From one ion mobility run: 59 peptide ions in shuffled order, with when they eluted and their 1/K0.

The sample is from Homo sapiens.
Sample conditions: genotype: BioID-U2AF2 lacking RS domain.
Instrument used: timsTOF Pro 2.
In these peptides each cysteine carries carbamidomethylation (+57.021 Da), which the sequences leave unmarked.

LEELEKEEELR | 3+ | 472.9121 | 45.8 min | 0.823
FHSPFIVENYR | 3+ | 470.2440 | 60.3 min | 0.817
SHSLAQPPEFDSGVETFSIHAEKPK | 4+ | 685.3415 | 62.0 min | 0.981
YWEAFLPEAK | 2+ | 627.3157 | 76.2 min | 0.947
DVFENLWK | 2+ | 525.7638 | 80.0 min | 0.868
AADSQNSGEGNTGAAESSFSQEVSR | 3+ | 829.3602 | 49.8 min | 1.063
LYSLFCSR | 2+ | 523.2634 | 62.7 min | 0.890
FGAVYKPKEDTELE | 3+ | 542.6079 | 50.5 min | 0.860
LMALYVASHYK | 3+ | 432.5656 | 57.8 min | 0.799
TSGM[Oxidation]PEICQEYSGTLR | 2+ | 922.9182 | 55.2 min | 1.128
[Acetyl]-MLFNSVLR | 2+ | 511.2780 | 96.9 min | 0.878
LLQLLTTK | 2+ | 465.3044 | 63.4 min | 0.850
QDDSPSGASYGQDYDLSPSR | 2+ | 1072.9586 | 54.8 min | 1.192
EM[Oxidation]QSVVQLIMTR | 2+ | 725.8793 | 76.4 min | 1.000
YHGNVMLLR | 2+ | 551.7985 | 44.8 min | 0.928
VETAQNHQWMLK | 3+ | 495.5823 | 43.9 min | 0.828
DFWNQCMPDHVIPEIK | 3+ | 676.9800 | 83.4 min | 0.890
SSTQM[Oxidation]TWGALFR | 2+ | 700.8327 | 70.2 min | 0.992
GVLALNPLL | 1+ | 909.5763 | 95.8 min | 1.163
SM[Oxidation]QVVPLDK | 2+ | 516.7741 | 42.2 min | 0.871
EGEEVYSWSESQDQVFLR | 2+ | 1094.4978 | 79.2 min | 1.219
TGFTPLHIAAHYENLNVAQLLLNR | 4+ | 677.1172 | 91.9 min | 0.950
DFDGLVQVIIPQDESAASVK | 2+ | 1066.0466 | 93.8 min | 1.219
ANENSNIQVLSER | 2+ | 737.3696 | 47.9 min | 1.014
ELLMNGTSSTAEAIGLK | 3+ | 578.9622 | 77.2 min | 0.900
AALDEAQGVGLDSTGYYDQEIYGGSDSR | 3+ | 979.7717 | 76.5 min | 1.041
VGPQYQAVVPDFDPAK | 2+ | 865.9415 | 73.2 min | 1.115
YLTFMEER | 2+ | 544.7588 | 60.5 min | 0.915
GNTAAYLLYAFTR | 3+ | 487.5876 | 89.2 min | 0.824
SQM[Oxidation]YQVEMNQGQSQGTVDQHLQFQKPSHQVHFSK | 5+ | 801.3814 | 54.3 min | 1.015
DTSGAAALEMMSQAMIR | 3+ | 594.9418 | 91.4 min | 0.870
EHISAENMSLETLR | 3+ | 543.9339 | 58.1 min | 0.856
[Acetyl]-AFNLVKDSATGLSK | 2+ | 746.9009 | 67.2 min | 1.052
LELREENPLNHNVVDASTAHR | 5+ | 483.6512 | 54.3 min | 0.838
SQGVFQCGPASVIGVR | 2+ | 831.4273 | 70.7 min | 1.089
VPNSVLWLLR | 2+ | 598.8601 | 87.8 min | 0.906
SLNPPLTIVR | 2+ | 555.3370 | 65.3 min | 0.903
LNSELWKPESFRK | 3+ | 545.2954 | 52.8 min | 0.849
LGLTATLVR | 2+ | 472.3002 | 61.5 min | 0.863
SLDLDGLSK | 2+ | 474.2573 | 57.4 min | 0.858
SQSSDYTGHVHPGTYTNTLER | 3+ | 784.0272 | 44.1 min | 0.993
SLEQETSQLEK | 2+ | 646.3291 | 45.0 min | 0.975
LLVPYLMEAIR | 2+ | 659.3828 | 94.2 min | 0.972
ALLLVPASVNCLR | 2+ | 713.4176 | 80.8 min | 1.049
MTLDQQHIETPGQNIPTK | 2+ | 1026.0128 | 55.9 min | 1.222
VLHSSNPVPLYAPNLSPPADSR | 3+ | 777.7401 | 67.8 min | 0.951
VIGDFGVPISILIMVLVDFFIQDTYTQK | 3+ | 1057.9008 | 108.0 min | 1.265
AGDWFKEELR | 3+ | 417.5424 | 58.1 min | 0.759
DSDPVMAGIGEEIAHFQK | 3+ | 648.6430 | 84.5 min | 0.976
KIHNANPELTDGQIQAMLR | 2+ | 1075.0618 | 60.1 min | 1.254
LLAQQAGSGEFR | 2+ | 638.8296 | 47.0 min | 0.956
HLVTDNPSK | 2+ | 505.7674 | 35.0 min | 0.870
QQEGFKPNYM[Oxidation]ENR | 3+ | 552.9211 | 32.3 min | 0.845
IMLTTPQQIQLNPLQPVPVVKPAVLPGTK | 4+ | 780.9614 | 92.5 min | 1.028
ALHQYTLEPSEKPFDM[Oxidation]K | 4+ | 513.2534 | 51.7 min | 0.852
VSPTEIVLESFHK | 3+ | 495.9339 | 75.0 min | 0.827
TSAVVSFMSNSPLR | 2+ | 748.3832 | 75.0 min | 1.031
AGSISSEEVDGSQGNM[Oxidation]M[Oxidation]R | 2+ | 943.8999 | 34.1 min | 1.076
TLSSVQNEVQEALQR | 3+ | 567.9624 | 71.6 min | 0.845